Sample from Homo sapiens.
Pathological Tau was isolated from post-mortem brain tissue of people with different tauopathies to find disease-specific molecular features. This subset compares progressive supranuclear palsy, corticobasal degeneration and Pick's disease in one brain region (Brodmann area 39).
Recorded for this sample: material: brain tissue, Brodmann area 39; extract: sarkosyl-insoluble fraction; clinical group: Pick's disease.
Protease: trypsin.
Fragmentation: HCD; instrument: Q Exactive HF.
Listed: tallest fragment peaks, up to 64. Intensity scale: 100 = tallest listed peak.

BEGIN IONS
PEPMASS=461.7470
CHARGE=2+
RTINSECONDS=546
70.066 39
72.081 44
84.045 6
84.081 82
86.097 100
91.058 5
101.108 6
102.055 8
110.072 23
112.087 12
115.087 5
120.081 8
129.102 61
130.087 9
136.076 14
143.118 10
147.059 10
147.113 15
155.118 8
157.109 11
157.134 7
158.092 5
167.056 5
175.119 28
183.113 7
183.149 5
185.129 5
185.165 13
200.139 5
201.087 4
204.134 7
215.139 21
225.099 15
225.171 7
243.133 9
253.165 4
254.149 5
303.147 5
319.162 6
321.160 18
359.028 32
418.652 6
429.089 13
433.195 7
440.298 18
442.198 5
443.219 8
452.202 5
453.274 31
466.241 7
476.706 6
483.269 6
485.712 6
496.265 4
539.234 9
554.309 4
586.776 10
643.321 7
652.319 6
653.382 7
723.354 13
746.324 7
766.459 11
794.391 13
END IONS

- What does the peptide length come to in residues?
  The peptide is 8 residues long.

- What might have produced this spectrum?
  - KAALSMC[+71.0371]K (secure)

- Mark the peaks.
  - immonium K-NH3, 84.08
- immonium L/I, 86.10
- a_1, 101.11
- y_1-H2O, 129.10
- y_1-NH3, 130.09
- y_1, 147.11
- b_2-NH3, 183.11
- b_2, 200.14
- b_3-H2O, 253.17
- b_3-NH3, 254.15
- y_2-H2O, 303.15
- y_2, 321.16
- y_3, 452.20
- y_4, 539.23
- y_5, 652.32
- y_6, 723.35
- y_7, 794.39
Looks chimeric with: RIVAPPGGR, 2+, precursor 461.78. Ions: y_1 175.12, b_4 440.30, y_5 483.27, y_6 554.31, y_8 766.46